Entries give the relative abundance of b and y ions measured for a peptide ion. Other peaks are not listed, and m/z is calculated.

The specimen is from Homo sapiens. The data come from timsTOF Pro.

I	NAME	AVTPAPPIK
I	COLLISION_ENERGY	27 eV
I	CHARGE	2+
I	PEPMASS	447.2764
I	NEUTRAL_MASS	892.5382
357.250 : 17 <y3+>
369.213 : 11 <b4+>
454.302 : 100 <y4+>
525.340 : 53 <y5+>
622.392 : 59 <y6+>
634.356 : 19 <b7+>
723.440 : 30 <y7+>
822.508 : 20 <y8+>

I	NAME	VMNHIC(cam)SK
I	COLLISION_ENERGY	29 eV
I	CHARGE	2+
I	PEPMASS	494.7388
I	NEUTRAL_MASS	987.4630
234.145 : 56 <y2+>
394.175 : 34 <y3+>
482.218 : 46 <b4+>
507.260 : 31 <y4+>
595.302 : 100 <b5+>
644.318 : 99 <y5+>
755.333 : 45 <b6+>
758.361 : 67 <y6+>
842.365 : 51 <b7+>
889.402 : 55 <y7+>

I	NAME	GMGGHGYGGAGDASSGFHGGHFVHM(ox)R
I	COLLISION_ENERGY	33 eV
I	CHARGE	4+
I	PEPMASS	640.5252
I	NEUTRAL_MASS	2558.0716
440.171 : 30 <b5+>
478.730 : 91 <y8++>
509.196 : 66 <b12++>
547.259 : 82 <y9++>
588.230 : 30 <b14++>
660.256 : 64 <b7+>
692.820 : 76 <y12++>
705.350 : 28 <y5+>
736.336 : 45 <y13++>
771.855 : 55 <y14++>
774.299 : 91 <b9+>
845.336 : 63 <b10+>
857.879 : 68 <y16++>
859.342 : 100 <b20++>
893.397 : 41 <y17++>
921.908 : 66 <y18++>
1017.384 : 40 <b12+>
1119.470 : 77 <b24++>

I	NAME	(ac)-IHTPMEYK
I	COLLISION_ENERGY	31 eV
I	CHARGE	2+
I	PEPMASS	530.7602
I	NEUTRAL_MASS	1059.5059
310.176 : 87 <y2+>
570.259 : 86 <y4+>
751.344 : 58 <b6+>
768.360 : 100 <y6+>
905.419 : 37 <y7+>
914.408 : 48 <b7+>

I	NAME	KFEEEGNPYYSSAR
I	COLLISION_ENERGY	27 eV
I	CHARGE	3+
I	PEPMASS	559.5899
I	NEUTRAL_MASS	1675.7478
333.188 : 24 <y3+>
417.685 : 38 <b7++>
420.220 : 44 <y4+>
422.203 : 41 <y7++>
534.256 : 37 <b4+>
583.283 : 100 <y5+>
663.298 : 14 <b5+>
720.320 : 36 <b6+>
746.347 : 25 <y6+>
834.363 : 46 <b7+>
843.400 : 21 <y7+>
1094.479 : 13 <b9+>

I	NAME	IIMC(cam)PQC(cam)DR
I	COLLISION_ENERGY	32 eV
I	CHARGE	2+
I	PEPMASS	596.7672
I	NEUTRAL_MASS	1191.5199
227.175 : 45 <b2+>
290.146 : 44 <y2+>
518.247 : 34 <b4+>
675.288 : 100 <y5+>
835.319 : 51 <y6+>
966.359 : 94 <y7+>
1079.443 : 27 <y8+>

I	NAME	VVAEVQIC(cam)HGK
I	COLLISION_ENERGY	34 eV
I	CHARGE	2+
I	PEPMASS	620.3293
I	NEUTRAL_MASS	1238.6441
199.144 : 5 <b2+>
204.134 : 5 <y2+>
270.181 : 8 <b3+>
341.193 : 25 <y3+>
399.224 : 40 <b4+>
498.292 : 5 <b5+>
501.224 : 61 <y4+>
614.308 : 46 <y5+>
626.351 : 10 <b6+>
739.435 : 6 <b7+>
742.366 : 43 <y6+>
841.435 : 44 <y7+>
899.466 : 2 <b8+>
970.477 : 38 <y8+>
1036.524 : 4 <b9+>
1041.515 : 100 <y9+>
1093.546 : 2 <b10+>
1140.583 : 7 <y10+>

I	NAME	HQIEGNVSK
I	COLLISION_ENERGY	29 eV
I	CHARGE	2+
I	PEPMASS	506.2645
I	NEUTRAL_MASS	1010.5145
504.278 : 95 <y5+>
508.251 : 100 <b4+>
633.320 : 65 <y6+>
679.316 : 44 <b6+>
746.404 : 37 <y7+>
778.384 : 58 <b7+>
874.463 : 86 <y8+>

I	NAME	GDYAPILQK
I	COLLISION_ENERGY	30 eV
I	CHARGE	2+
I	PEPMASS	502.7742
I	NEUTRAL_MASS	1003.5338
275.171 : 15 <y2+>
336.119 : 21 <b3+>
388.255 : 24 <y3+>
501.340 : 11 <y4+>
504.209 : 3 <b5+>
598.392 : 100 <y5+>
669.429 : 33 <y6+>
832.493 : 8 <y7+>
858.436 : 4 <b8+>

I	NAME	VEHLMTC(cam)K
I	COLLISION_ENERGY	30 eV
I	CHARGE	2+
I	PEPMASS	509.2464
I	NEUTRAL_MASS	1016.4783
307.143 : 48 <y2+>
366.177 : 75 <b3+>
408.191 : 41 <y3+>
479.261 : 82 <b4+>
539.232 : 100 <y4+>
610.302 : 71 <b5+>
652.316 : 64 <y5+>
789.375 : 32 <y6+>
871.380 : 28 <b7+>
918.417 : 52 <y7+>

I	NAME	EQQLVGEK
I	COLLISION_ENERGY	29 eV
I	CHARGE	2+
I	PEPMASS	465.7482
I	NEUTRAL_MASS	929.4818
276.155 : 21 <y2+>
333.177 : 49 <y3+>
432.245 : 100 <y4+>
499.251 : 19 <b4+>
545.329 : 9 <y5+>
673.388 : 16 <y6+>
801.446 : 24 <y7+>

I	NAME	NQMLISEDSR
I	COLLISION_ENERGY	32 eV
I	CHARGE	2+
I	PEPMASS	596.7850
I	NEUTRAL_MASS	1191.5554
243.109 : 59 <b2+>
262.151 : 62 <y2+>
374.149 : 80 <b3+>
377.178 : 84 <y3+>
487.233 : 80 <b4+>
506.221 : 15 <y4+>
593.253 : 72 <y5+>
687.349 : 41 <b6+>
706.337 : 100 <y6+>
819.421 : 89 <y7+>
950.461 : 39 <y8+>

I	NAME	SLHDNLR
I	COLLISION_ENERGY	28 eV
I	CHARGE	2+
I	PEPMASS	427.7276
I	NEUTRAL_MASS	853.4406
402.246 : 54 <y3+>
453.209 : 37 <b4+>
517.273 : 100 <y4+>
567.252 : 17 <b5+>
654.332 : 72 <y5+>
680.336 : 55 <b6+>
767.416 : 43 <y6+>

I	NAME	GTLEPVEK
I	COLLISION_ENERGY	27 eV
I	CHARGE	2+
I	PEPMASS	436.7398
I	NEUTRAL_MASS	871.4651
276.155 : 68 <y2+>
375.224 : 82 <y3+>
472.277 : 100 <y4+>
601.319 : 80 <y5+>
714.403 : 79 <y6+>